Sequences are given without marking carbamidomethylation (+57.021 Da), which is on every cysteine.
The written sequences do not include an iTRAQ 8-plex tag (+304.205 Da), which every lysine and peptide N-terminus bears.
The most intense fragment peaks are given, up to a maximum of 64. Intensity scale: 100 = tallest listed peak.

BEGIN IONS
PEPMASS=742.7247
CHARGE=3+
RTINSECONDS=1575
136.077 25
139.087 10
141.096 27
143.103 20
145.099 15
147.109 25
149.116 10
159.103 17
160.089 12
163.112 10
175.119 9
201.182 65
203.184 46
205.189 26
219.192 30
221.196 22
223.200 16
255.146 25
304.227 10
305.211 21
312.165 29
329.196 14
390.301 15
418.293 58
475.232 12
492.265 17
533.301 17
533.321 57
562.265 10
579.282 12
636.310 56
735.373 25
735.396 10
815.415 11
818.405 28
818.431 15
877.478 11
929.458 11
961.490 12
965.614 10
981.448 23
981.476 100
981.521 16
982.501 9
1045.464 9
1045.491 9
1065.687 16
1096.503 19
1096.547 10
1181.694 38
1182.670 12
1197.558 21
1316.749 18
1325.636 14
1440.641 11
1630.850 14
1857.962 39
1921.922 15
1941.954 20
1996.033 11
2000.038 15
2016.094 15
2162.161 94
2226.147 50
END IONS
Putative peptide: IDKTDYM[Oxidation]VGSYGPR
Assignment confidence: 99%
Other candidates: nothing close
PTMs: oxidation on M7 | Calculated mass: 2225.1612 Da | Intensity explained: 43% | Bond coverage: 10 of 13 | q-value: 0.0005 | Species: Mus musculus | Order taken from the database: T4-D5, Y6-M7, G12-P13
Peak annotations: imm Y (136.077), y1 (175.119), y2-NH3 (255.146), whole tag (305.211), y3-NH3 (312.165), y3 (329.196), a1 (390.301), b1 (418.293), y4-NH3 (475.232), y4 (492.265), b2 (533.321), y5-NH3 (562.265), y5 (579.282), y6 (636.310), y7 (735.373), b3 (965.614), y9-CH4SO (981.476), y9 (1045.464), y10-CH4SO (1096.503), b5 (1181.694), b9-NH3 (1630.850), precursor (2226.147)

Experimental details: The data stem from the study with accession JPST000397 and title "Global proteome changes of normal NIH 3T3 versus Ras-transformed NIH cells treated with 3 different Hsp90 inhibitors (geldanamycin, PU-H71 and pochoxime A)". The sample is from Mus musculus. Sample details: material: cultured fibroblast cells; time: 24 h treatment; medium: DMEM with 10% fetal bovine serum; mixed in run: normal NIH-3T3 and Ras-transformed NIH-3T3 cells treated with vehicle (DMSO), geldanamycin, PU-H71 or pochoxime A. Digestion was done with trypsin. MS instrument: TripleTOF 5600.